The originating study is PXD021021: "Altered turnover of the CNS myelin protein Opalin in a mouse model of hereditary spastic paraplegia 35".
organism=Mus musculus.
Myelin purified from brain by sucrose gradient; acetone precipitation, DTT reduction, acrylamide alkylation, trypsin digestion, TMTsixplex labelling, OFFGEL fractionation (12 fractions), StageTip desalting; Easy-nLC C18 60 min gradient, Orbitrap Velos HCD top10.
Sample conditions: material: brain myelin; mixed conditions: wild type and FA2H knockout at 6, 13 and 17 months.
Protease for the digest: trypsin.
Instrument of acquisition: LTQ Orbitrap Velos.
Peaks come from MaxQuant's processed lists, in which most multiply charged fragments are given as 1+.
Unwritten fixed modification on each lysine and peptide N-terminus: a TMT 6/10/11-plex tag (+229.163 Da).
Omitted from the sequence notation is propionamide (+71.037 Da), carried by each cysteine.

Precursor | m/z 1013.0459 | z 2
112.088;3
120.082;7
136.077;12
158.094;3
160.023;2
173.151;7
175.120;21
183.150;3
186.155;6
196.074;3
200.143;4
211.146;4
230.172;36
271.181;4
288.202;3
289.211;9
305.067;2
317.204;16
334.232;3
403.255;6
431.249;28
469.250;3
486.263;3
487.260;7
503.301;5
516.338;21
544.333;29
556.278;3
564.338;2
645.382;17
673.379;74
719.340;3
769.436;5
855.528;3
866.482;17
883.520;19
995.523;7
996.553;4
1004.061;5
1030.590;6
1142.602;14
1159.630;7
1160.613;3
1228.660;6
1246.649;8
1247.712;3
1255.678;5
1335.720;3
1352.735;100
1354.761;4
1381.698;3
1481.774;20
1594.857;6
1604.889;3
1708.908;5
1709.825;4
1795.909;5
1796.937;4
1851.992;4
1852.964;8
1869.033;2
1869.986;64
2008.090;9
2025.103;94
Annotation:
y1 +R: 175.120
y2 +L: 288.202
y4 +TN: 503.301
y7 +SYI: 866.482
y8 +E: 995.523
y9 +F: 1142.602
y10 +L: 1255.678
y11 +P: 1352.735
y12 +E: 1481.774
y13 +L: 1594.857
y14 +N: 1708.908
b1 +S: 317.204
b2 +N: 431.249
b3 +L: 544.333
b4 +E: 673.379
b6 +PL: 883.520
b7 +F: 1030.590
b8 +E: 1159.630
b9 +S: 1246.649
y1-NH3: 158.094
y2-NH3: 271.181
y11-NH3: 1335.720
b9-H2O: 1228.660
a1: 289.211
a2: 403.255
a3: 516.338
a4: 645.382
parent-H2O++: 1004.061
parent: 2025.103
internal-PL-CO: 183.150
internal-PL: 211.146
internal-EPLF: 487.260
imm(R-NH3): 112.088
imm(F): 120.082
imm(Y): 136.077
whole tag: 230.172
Best candidate: SNLEPLFESYITNLR
Match probability: 0.99
Alternatives: n/a
Mods: only the fixed ones
Molecular formula: C89[13C]4H146N21[15N]O28
Calculated monoisotopic mass: 2024.0781 Da
Mass error: -0.4 ppm
Explained intensity: 79%
Bonds covered: 12 of 14
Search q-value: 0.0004
Observed mass: 2024.077 Da